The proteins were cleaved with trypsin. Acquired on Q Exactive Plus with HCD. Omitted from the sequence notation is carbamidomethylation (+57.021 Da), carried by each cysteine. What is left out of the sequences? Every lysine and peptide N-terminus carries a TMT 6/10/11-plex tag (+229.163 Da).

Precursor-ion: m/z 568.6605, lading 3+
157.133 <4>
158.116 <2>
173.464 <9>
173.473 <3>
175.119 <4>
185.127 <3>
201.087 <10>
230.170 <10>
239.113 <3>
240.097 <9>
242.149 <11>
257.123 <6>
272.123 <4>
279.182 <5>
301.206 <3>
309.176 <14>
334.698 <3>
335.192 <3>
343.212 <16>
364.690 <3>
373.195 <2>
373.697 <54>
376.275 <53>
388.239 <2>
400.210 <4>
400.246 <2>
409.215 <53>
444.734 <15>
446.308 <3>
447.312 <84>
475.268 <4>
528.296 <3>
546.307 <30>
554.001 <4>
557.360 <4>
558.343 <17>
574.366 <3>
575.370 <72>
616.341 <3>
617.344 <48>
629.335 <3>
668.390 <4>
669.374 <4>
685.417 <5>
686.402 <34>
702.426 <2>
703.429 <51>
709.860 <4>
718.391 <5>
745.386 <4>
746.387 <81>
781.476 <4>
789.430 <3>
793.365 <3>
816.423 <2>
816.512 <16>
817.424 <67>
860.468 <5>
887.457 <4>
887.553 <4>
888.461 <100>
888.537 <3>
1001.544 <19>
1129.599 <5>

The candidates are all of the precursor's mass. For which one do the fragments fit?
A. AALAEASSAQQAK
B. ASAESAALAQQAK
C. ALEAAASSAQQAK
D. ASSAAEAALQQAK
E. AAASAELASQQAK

Option D, ASSAAEAALQQAK. Matched b and y ions: 8 for A, 11 for B, 8 for C, 16 for D and 7 for E.

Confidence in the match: 0.99
Peak identities:
| m/z | ion |
|---|---|
| 157.133 | int. AL-CO |
| 185.127 | int. AL |
| 201.087 | int. AE |
| 230.170 | whole tag |
| 242.149 | int. LQ |
| 257.123 | int. QQ |
| 272.123 | int. AAE |
| 301.206 | b1 |
| 376.275 | y1 |
| 388.239 | b2 |
| 400.246 | y5-NH3 2+ |
| 447.312 | y2 |
| 475.268 | b3 |
| 528.296 | b4-H2O |
| 546.307 | b4 |
| 557.360 | y3-H2O |
| 558.343 | y3-NH3 |
| 575.370 | y3 |
| 617.344 | b5 |
| 685.417 | y4-H2O |
| 686.402 | y4-NH3 |
| 703.429 | y4 |
| 718.391 | a6 |
| 746.387 | b6 |
| 789.430 | a7 |
| 816.512 | y5 |
| 817.424 | b7 |
| 860.468 | a8 |
| 887.553 | y6 |
| 888.461 | b8 |
| 1001.544 | b9 |
| 1129.599 | b10 |